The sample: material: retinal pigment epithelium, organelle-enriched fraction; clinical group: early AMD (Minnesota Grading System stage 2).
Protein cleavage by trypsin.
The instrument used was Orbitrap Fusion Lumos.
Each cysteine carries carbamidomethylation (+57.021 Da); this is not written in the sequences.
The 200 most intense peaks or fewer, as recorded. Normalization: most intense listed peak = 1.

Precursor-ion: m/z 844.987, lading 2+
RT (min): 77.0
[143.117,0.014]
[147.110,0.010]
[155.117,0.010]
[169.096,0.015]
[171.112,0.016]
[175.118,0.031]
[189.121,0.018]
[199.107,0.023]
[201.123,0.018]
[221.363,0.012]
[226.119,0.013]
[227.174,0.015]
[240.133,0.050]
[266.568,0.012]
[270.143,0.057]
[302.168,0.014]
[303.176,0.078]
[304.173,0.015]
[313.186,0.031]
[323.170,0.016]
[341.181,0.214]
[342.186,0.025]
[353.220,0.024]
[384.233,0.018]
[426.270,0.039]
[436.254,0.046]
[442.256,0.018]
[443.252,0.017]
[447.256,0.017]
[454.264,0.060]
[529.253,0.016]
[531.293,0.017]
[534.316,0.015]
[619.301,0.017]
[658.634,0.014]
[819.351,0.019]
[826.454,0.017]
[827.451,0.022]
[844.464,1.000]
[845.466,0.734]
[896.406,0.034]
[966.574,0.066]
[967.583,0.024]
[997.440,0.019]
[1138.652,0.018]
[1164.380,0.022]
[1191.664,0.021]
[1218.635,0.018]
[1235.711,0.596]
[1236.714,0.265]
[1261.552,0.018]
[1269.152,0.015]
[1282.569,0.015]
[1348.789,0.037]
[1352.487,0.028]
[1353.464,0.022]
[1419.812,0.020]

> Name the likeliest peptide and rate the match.
  TPAAIPATPVAVSQPIR (very high, 99%)

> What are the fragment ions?
* 175.118 = y1+ +R
* 966.574 = y9+
* 534.316 = y10++ +T
* 1138.652 = y11+ +A
* 1235.711 = y12+ +P
* 1348.789 = y13+ +I
* 1419.812 = y14+ +A
* 199.107 = b2+ +TP
* 270.143 = b3+ +A
* 341.181 = b4+ +A
* 454.264 = b5+ +I
* 323.170 = b4-H2O+
* 436.254 = b5-H2O+
* 171.112 = a2+
* 313.186 = a4+
* 426.270 = a5+
* 169.096 = internal-PA
* 226.119 = internal-QP
* 240.133 = internal-PAA
* 353.220 = internal-PAAI
* 342.186 = b4+ M+1
* 967.583 = y9+ M+1
* 1236.714 = y12+ M+1

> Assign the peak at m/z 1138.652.
m/z 1138.652 corresponds to y11+, i.e. the last 11 residues (ATPVAVSQPIR), charge 1+.

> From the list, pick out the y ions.
y1, y9, y10, y11, y12, y13 and y14.